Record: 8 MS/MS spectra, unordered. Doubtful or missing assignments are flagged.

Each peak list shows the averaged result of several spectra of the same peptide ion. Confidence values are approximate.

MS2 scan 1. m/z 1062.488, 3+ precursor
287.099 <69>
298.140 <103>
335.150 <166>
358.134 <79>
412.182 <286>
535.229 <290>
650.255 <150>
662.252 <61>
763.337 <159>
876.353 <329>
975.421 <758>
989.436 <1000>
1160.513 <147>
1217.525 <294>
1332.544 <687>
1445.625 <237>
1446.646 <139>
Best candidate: N[Deamidated]FFDHVDIPAENINLLN[Deamidated]GNAPDIDAEC[Carbamidomethyl]R
Conf.: fairly confident, 90%
Modifications: deamidation on N1, deamidation on N17 and carbamidomethylation on C27; Matched intensity: 100%
Matched peaks:
287.099 <69> internal-N[Deamidated]GN
298.140 <103> internal-PAE
335.150 <166> y2+
358.134 <79> internal-N[Deamidated]GNA
412.182 <286> internal-PAEN
535.229 <290> y4+
650.255 <150> y5+
662.252 <61> b5+
763.337 <159> y6+
876.353 <329> b7+
975.421 <758> y8+
989.436 <1000> b8+
1160.513 <147> y10+
1217.525 <294> y11+
1332.544 <687> y12+
1445.625 <237> y13+
1446.646 <139> y13+ isotope

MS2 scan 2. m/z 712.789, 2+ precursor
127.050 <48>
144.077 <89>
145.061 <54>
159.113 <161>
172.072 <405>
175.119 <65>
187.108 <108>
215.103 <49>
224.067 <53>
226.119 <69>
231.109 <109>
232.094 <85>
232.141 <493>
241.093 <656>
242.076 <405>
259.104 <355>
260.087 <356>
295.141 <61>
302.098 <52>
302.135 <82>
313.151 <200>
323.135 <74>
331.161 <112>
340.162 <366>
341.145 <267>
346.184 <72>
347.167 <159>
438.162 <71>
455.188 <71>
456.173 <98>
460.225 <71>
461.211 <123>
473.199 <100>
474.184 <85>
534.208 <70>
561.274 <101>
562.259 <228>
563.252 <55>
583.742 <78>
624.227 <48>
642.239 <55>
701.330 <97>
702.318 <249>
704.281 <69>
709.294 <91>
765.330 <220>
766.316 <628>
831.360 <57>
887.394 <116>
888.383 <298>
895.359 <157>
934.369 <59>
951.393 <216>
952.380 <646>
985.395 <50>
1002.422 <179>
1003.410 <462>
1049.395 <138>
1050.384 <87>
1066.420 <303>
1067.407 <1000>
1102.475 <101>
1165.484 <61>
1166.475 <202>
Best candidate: NGSVDGEGM[Oxidation]TNN[Deamidated]GR
Conf.: confident, 98%
Modifications: oxidation on M9 and deamidation on N12; Matched intensity: 77%
Matched peaks:
127.050 <48> internal-GS-H2O
144.077 <89> a2+
145.061 <54> internal-GS
159.113 <161> internal-SV-CO
172.072 <405> b2+
175.119 <65> y1+
187.108 <108> internal-SV
215.103 <49> internal-VD
224.067 <53> none
226.119 <69> none
231.109 <109> a3+
232.094 <85> none
232.141 <493> y2+
241.093 <656> b3-H2O+
242.076 <405> b3-NH3+
259.104 <355> b3+
260.087 <356> none
295.141 <61> none
302.098 <52> internal-DGE
302.135 <82> internal-SVD
313.151 <200> none
323.135 <74> none
331.161 <112> none
340.162 <366> b4-H2O+
341.145 <267> b4-NH3+
346.184 <72> none
347.167 <159> y3+
438.162 <71> none
455.188 <71> b5-H2O+
456.173 <98> b5-NH3+
460.225 <71> none
461.211 <123> y4+
473.199 <100> b5+
474.184 <85> none
534.208 <70> y10++
561.274 <101> none
562.259 <228> y5+
563.252 <55> none
583.742 <78> y11++
624.227 <48> none
642.239 <55> b7-NH3+
701.330 <97> none
702.318 <249> y7-CH4SO+
704.281 <69> parent-NH3++
709.294 <91> y6+
765.330 <220> none
766.316 <628> y7+
831.360 <57> y8-CH4SO+
887.394 <116> none
888.383 <298> y9-CH4SO+
895.359 <157> y8+
934.369 <59> y9-H2O+
951.393 <216> none
952.380 <646> y9+
985.395 <50> none
1002.422 <179> none
1003.410 <462> y10-CH4SO+
1049.395 <138> y10-H2O+
1050.384 <87> y10-NH3+
1066.420 <303> none
1067.407 <1000> y10+
1102.475 <101> y11-CH4SO+
1165.484 <61> none
1166.475 <202> y11+

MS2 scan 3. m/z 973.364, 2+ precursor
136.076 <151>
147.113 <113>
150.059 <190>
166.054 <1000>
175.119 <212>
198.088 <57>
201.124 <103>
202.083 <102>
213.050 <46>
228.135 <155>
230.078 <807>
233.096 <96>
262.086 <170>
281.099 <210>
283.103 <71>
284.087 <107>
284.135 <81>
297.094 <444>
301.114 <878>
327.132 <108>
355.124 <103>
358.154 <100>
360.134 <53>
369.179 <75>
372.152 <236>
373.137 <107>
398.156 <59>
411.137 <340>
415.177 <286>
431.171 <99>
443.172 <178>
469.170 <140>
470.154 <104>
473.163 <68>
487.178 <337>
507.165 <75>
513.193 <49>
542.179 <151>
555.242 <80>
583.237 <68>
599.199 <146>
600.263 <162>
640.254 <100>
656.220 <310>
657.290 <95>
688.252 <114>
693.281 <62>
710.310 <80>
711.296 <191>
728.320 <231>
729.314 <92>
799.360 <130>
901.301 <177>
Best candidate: N[Deamidated]DAADLGAAGGMGGMGGMGGMM[Oxidation]
Conf.: fairly confident, 85%
Modifications: deamidation on N1 and oxidation on M22; Matched intensity: 36%
Matched peaks:
136.076 <151> none
147.113 <113> none
150.059 <190> none
166.054 <1000> y1+
175.119 <212> none
198.088 <57> none
201.124 <103> none
202.083 <102> none
213.050 <46> b2-H2O+
228.135 <155> none
230.078 <807> none
233.096 <96> y2-CH4SO+
262.086 <170> none
281.099 <210> none
283.103 <71> none
284.087 <107> b3-H2O+
284.135 <81> none
297.094 <444> y2+
301.114 <878> none
327.132 <108> none
355.124 <103> b4-H2O+
358.154 <100> none
360.134 <53> none
369.179 <75> none
372.152 <236> none
373.137 <107> b4+
398.156 <59> none
411.137 <340> y4+
415.177 <286> none
431.171 <99> none
443.172 <178> none
469.170 <140> none
470.154 <104> b5-H2O+
473.163 <68> none
487.178 <337> none
507.165 <75> none
513.193 <49> none
542.179 <151> y5+
555.242 <80> none
583.237 <68> b6-H2O+
599.199 <146> y6+
600.263 <162> none
640.254 <100> b7-H2O+
656.220 <310> y7+
657.290 <95> none
688.252 <114> none
693.281 <62> none
710.310 <80> none
711.296 <191> b8-H2O+
728.320 <231> none
729.314 <92> none
799.360 <130> none
901.301 <177> y10+

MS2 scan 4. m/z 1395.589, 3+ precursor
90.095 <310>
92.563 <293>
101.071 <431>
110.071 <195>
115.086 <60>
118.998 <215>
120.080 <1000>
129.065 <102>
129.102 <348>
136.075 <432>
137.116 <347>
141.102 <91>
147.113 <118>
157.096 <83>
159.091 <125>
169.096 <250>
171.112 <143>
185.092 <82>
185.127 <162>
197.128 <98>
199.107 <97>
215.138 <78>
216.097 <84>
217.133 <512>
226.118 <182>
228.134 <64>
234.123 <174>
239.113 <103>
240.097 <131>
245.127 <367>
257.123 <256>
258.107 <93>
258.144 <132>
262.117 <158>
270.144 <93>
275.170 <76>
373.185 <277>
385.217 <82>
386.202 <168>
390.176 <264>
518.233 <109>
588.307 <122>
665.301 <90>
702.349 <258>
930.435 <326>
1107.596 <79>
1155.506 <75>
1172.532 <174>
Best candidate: NFQQFFGDDSPFC[Carbamidomethyl]QEGSPFQSSPFCQGGQGGNGGGQQQK
Conf.: fairly confident, 90%
Modifications: carbamidomethylation on C13; Matched intensity: 46%
Matched peaks:
90.095 <310> none
92.563 <293> none
101.071 <431> Imm-Q
110.071 <195> none
115.086 <60> none
118.998 <215> none
120.080 <1000> Imm-F
129.065 <102> none
129.102 <348> y1-H2O+
136.075 <432> none
137.116 <347> none
141.102 <91> none
147.113 <118> y1+
157.096 <83> none
159.091 <125> none
169.096 <250> none
171.112 <143> none
185.092 <82> none
185.127 <162> none
197.128 <98> none
199.107 <97> none
215.138 <78> none
216.097 <84> none
217.133 <512> none
226.118 <182> none
228.134 <64> none
234.123 <174> a2+
239.113 <103> none
240.097 <131> none
245.127 <367> none
257.123 <256> none
258.107 <93> none
258.144 <132> y2-NH3+
262.117 <158> b2+
270.144 <93> none
275.170 <76> y2+
373.185 <277> internal-PFQ
385.217 <82> y3-H2O+
386.202 <168> y3-NH3+
390.176 <264> b3+
518.233 <109> b4+
588.307 <122> y5+
665.301 <90> b5+
702.349 <258> y7+
930.435 <326> y10+
1107.596 <79> none
1155.506 <75> y13-NH3+
1172.532 <174> y13+

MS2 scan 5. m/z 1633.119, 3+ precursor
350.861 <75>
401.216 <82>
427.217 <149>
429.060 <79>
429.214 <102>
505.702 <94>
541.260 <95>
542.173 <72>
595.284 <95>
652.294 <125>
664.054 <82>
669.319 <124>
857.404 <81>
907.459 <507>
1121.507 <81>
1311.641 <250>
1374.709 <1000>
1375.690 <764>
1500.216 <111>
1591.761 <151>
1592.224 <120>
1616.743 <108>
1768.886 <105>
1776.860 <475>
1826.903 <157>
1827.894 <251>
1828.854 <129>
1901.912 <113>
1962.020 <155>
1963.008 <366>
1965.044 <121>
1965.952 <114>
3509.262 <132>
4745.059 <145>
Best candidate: MSPLPTVENQFTPTTAWSTSVGSGIGNFYSN[Deamidated]LHPALADNVVYAADR
Conf.: tentative, 55%
Matched peaks:
350.861 <75> none
401.216 <82> a4+
427.217 <149> internal-PTVE
429.060 <79> none
429.214 <102> b4+
505.702 <94> none
541.260 <95> internal-PTVEN
542.173 <72> none
595.284 <95> y5+
652.294 <125> none
664.054 <82> none
669.319 <124> internal-PTVENQ
857.404 <81> none
907.459 <507> y8+
1121.507 <81> none
1311.641 <250> y25++
1374.709 <1000> y13+
1375.690 <764> y13+ isotope
1500.216 <111> none
1591.761 <151> y30++
1592.224 <120> none
1616.743 <108> none
1768.886 <105> none
1776.860 <475> y34++
1826.903 <157> y17+
1827.894 <251> y17+ isotope
1828.854 <129> none
1901.912 <113> b17+
1962.020 <155> none
1963.008 <366> none
1965.044 <121> none
1965.952 <114> none
3509.262 <132> none
4745.059 <145> none

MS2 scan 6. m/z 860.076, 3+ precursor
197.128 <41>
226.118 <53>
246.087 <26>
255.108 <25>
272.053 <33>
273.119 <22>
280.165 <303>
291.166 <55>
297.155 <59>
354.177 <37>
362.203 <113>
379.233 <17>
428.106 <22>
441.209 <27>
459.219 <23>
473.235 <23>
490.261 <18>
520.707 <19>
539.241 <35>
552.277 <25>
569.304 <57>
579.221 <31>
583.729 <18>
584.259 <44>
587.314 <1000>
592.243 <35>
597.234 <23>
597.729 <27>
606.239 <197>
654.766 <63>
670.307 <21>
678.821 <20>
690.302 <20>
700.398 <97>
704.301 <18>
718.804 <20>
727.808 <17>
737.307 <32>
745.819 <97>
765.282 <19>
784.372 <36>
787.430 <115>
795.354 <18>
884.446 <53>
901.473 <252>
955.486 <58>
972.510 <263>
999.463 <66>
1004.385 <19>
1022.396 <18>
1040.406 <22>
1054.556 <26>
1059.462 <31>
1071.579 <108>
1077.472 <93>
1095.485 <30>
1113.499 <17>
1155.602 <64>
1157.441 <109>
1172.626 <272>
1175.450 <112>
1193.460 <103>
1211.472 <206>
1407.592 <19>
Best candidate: MS[Phospho]QTVHFQGNPVTVANSIPQAGSK
Conf.: tentative, 50%
Not ruled out: MSQT[Phospho]VHFQGNPVTVANSIPQAGSK (tentative, 40%)
Matched peaks (best match):
197.128 <41> internal-PV
226.118 <53> internal-PQ
246.087 <26> none
255.108 <25> internal-ANS-H2O
272.053 <33> none
273.119 <22> internal-ANS
280.165 <303> none
291.166 <55> y3+
297.155 <59> internal-PQA
354.177 <37> internal-PQAG
362.203 <113> y4+
379.233 <17> none
428.106 <22> none
441.209 <27> internal-PQAGS
459.219 <23> none
473.235 <23> y5-NH3+
490.261 <18> y5+
520.707 <19> none
539.241 <35> none
552.277 <25> none
569.304 <57> y6-H2O+
579.221 <31> none
583.729 <18> none
584.259 <44> none
587.314 <1000> y6+
592.243 <35> none
597.234 <23> none
597.729 <27> none
606.239 <197> none
654.766 <63> none
670.307 <21> none
678.821 <20> none
690.302 <20> none
700.398 <97> y7+
704.301 <18> none
718.804 <20> none
727.808 <17> none
737.307 <32> none
745.819 <97> none
765.282 <19> none
784.372 <36> none
787.430 <115> y8+
795.354 <18> none
884.446 <53> y9-NH3+
901.473 <252> y9+
955.486 <58> y10-NH3+
972.510 <263> y10+
999.463 <66> none
1004.385 <19> none
1022.396 <18> none
1040.406 <22> none
1054.556 <26> y11-NH3+
1059.462 <31> none
1071.579 <108> y11+
1077.472 <93> none
1095.485 <30> none
1113.499 <17> none
1155.602 <64> y12-NH3+
1157.441 <109> none
1172.626 <272> y12+
1175.450 <112> none
1193.460 <103> none
1211.472 <206> none
1407.592 <19> none

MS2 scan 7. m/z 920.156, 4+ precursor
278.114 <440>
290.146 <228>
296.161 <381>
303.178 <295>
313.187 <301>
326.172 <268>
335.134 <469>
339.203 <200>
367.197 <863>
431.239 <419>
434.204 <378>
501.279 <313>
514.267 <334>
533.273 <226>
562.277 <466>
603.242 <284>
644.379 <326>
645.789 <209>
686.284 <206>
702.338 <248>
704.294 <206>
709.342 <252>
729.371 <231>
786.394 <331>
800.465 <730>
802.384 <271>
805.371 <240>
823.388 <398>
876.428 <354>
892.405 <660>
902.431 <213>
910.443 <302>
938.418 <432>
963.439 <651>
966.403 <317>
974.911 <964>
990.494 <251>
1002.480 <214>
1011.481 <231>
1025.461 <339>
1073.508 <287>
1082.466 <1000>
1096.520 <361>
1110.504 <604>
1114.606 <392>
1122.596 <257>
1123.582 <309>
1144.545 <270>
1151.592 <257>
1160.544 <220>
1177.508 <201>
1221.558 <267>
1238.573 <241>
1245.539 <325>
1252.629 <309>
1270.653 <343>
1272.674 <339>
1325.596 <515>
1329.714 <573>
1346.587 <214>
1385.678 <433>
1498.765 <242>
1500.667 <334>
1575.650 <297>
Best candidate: NYGVVYDVTSWTDVLPEFGGDTYGSDN[Deamidated]FM[Oxidation]QQR
Conf.: tentative, 60%
Not ruled out: NYGVVYDVTSW[Oxidation]TDVLPEFGGDTYGSDN[Deamidated]FMQQR (doubtful, 30%)
Matched peaks (best match):
278.114 <440> b2+
290.146 <228> none
296.161 <381> none
303.178 <295> y2+
313.187 <301> none
326.172 <268> none
335.134 <469> b3+
339.203 <200> none
367.197 <863> none
431.239 <419> y3+
434.204 <378> b4+
501.279 <313> none
514.267 <334> y4-CH4SO+
533.273 <226> b5+
562.277 <466> none
603.242 <284> internal-PEFGGD
644.379 <326> none
645.789 <209> none
686.284 <206> none
702.338 <248> none
704.294 <206> none
709.342 <252> none
729.371 <231> none
786.394 <331> none
800.465 <730> none
802.384 <271> none
805.371 <240> none
823.388 <398> none
876.428 <354> none
892.405 <660> none
902.431 <213> none
910.443 <302> b8+
938.418 <432> none
963.439 <651> none
966.403 <317> none
974.911 <964> none
990.494 <251> none
1002.480 <214> none
1011.481 <231> b9+
1025.461 <339> none
1073.508 <287> none
1082.466 <1000> none
1096.520 <361> none
1110.504 <604> none
1114.606 <392> none
1122.596 <257> none
1123.582 <309> none
1144.545 <270> none
1151.592 <257> none
1160.544 <220> none
1177.508 <201> none
1221.558 <267> none
1238.573 <241> none
1245.539 <325> none
1252.629 <309> none
1270.653 <343> none
1272.674 <339> none
1325.596 <515> none
1329.714 <573> none
1346.587 <214> none
1385.678 <433> none
1498.765 <242> none
1500.667 <334> b13+
1575.650 <297> none

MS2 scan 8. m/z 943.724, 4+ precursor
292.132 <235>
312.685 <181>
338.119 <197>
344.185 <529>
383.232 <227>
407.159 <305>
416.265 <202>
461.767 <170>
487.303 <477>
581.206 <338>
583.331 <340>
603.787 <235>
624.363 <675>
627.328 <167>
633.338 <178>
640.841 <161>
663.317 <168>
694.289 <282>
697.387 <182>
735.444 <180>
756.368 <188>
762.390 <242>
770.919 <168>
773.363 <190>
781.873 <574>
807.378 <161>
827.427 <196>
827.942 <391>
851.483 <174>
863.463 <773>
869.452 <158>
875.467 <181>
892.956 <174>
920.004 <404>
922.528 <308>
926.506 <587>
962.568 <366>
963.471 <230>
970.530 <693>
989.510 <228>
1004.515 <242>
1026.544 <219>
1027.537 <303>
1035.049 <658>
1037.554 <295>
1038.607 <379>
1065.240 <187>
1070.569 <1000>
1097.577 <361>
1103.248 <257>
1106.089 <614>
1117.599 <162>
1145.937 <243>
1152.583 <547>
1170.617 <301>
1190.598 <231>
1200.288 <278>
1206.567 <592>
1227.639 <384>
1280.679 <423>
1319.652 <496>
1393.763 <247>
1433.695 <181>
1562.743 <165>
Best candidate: [Acetyl]-MYQDLIRNELNEAAETLANFLKDDANIHAIQR
Conf.: confident, 99%
Modifications: acetylation on the N-terminus; Matched intensity: 59%
Matched peaks:
292.132 <235> internal-YQ
312.685 <181> y5++
338.119 <197> none
344.185 <529> internal-ETL
383.232 <227> none
407.159 <305> internal-YQD
416.265 <202> y3+
461.767 <170> y8++
487.303 <477> y4+
581.206 <338> none
583.331 <340> none
603.787 <235> none
624.363 <675> y5+
627.328 <167> none
633.338 <178> none
640.841 <161> y11++
663.317 <168> none
694.289 <282> none
697.387 <182> y12++
735.444 <180> none
756.368 <188> none
762.390 <242> none
770.919 <168> y13++
773.363 <190> none
781.873 <574> none
807.378 <161> none
827.427 <196> none
827.942 <391> y14++
851.483 <174> y7+
863.463 <773> y15++
869.452 <158> none
875.467 <181> none
892.956 <174> none
920.004 <404> y16++
922.528 <308> y8+
926.506 <587> none
962.568 <366> none
963.471 <230> none
970.530 <693> y17++
989.510 <228> y26+++
1004.515 <242> none
1026.544 <219> y18-NH3++
1027.537 <303> none
1035.049 <658> y18++
1037.554 <295> y9+
1038.607 <379> none
1065.240 <187> none
1070.569 <1000> y19++
1097.577 <361> y20-NH3++
1103.248 <257> y29+++
1106.089 <614> y20++
1117.599 <162> none
1145.937 <243> y30+++
1152.583 <547> y10+
1170.617 <301> y21++
1190.598 <231> none
1200.288 <278> y31+++
1206.567 <592> none
1227.639 <384> y22++
1280.679 <423> y11+
1319.652 <496> none
1393.763 <247> y12+
1433.695 <181> none
1562.743 <165> none

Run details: The sample derives from Escherichia coli. Fragmented by HCD.